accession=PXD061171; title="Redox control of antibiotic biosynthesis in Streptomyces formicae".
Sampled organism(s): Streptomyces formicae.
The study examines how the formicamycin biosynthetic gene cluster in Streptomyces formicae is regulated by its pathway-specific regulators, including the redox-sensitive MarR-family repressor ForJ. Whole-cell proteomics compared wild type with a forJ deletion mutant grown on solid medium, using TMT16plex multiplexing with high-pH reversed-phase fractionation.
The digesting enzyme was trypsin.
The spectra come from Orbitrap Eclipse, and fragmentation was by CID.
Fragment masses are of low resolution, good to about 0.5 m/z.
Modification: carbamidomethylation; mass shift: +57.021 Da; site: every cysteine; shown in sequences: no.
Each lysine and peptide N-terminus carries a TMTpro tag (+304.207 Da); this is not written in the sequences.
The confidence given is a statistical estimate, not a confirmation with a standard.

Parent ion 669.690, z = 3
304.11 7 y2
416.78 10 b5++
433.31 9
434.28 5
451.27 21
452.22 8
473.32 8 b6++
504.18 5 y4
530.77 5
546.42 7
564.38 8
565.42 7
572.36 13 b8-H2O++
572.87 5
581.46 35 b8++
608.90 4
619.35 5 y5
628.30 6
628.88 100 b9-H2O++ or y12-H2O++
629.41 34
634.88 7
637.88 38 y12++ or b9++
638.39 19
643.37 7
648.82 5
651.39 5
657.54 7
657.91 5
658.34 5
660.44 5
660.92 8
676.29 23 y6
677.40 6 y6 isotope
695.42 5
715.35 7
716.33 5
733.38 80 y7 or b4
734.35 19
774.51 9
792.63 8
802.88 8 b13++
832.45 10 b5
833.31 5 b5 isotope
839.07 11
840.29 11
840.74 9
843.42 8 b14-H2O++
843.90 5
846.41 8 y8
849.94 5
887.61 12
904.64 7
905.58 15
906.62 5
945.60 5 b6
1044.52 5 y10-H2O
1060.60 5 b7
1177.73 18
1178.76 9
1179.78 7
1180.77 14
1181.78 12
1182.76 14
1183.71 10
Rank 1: DVDVVLDTIGGDTVER
Reliability: secure, 99%
Chemical formula: C79[13C]7H144N20[15N]2O32
Calculated monoisotopic mass: 2006.0493 Da
Share of listed intensity explained: 48%
Cleavages seen: 9 of 15
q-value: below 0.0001
From protein: Bifunctional protein: zinc-containing alcohol dehydrogenase, quinone oxidoreductase (NADPH:quinone reductase), Similar to arginate lyase (KY5_6252, A0A291QHI2)
Protein positions: 207-222
Neutral mass: 2006.048 Da